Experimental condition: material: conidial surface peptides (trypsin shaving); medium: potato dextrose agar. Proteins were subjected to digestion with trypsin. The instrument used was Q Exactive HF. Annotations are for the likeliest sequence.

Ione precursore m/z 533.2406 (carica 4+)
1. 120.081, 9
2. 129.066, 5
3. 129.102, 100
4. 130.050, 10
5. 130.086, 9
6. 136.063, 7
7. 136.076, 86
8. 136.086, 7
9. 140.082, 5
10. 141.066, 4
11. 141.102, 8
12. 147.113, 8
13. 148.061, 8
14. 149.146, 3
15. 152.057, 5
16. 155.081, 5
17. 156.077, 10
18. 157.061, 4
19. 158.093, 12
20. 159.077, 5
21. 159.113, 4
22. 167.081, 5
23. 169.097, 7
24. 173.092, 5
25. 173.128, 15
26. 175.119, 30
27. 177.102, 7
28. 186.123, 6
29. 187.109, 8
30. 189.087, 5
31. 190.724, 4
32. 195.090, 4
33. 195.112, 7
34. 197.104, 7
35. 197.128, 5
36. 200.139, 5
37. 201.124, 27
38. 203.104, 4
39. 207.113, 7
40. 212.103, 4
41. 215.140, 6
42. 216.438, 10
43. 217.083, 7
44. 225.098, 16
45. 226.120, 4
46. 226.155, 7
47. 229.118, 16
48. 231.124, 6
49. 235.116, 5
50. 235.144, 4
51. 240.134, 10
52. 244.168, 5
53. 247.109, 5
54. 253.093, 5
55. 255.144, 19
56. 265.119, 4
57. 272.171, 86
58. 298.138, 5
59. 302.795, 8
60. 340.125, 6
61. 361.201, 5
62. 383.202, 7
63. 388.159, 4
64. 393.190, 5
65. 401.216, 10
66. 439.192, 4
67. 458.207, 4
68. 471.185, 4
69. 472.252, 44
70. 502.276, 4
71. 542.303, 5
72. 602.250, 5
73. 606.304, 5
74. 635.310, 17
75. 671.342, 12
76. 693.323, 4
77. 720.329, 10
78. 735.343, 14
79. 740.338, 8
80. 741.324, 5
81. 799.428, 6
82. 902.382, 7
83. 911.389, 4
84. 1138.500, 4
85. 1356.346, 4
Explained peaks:
mz,ion
175.119,y1
272.171,y2
401.216,y3
472.252,y4
635.310,y5
229.118,b2
720.329,b6
158.093,y1-NH3
255.144,y2-NH3
383.202,y3-H2O
201.124,a2
298.138,internal AEP
136.076,imm(Y)
Likeliest peptide: VEYRGDKDNDSSEYAEPR
Assignment confidence: 0.90
Alternative assignments: nothing close
Chemical formula: C88H132N26O36; Calculated mass: 2128.9298 Da; Matched intensity: 40%; Bond coverage: 7 of 17; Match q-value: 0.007; Neutral mass: 2128.933 Da